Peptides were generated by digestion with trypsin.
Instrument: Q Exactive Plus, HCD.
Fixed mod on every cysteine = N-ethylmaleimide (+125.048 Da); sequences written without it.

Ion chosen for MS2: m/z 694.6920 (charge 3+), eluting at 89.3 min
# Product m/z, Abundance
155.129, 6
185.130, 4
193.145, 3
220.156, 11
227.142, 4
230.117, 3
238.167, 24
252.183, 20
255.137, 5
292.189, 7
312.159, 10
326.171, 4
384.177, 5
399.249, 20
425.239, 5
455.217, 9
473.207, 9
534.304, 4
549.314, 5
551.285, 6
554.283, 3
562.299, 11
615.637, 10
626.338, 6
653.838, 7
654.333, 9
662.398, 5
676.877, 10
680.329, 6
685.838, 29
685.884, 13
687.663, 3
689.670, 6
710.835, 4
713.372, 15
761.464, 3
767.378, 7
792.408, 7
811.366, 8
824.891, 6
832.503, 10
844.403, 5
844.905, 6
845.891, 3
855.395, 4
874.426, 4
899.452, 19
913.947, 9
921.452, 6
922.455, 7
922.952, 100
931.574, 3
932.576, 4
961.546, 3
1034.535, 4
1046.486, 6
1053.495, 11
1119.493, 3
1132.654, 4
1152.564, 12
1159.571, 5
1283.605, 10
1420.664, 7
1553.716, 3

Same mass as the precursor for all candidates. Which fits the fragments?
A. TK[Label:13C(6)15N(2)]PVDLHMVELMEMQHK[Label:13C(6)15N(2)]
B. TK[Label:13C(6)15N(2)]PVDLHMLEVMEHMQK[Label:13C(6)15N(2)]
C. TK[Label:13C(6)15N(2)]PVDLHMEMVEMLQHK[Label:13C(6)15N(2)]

Select A (TK[Label:13C(6)15N(2)]PVDLHMVELMEMQHK[Label:13C(6)15N(2)]). Number of matched b and y ions: 17 for A, 15 for B and 13 for C.

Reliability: very strong, 99%
Interpreted peaks: 155.129 y1 | 220.156 b2-18 | 238.167 b2 | 292.189 y2 | 425.239 int PVDL | 549.314 b5 | 551.285 y4 | 562.299 int PVDLH | 615.637 y15^3 | 662.398 b6 | 680.329 y5 | 710.835 y11^2 | 767.378 y12^2 | 811.366 y6 | 824.891 y13^2 | 874.426 y14^2 | 913.947 y15-18^2 | 922.952 y15^2 | 1053.495 y8 | 1152.564 y9 | 1283.605 y10 | 1420.664 y11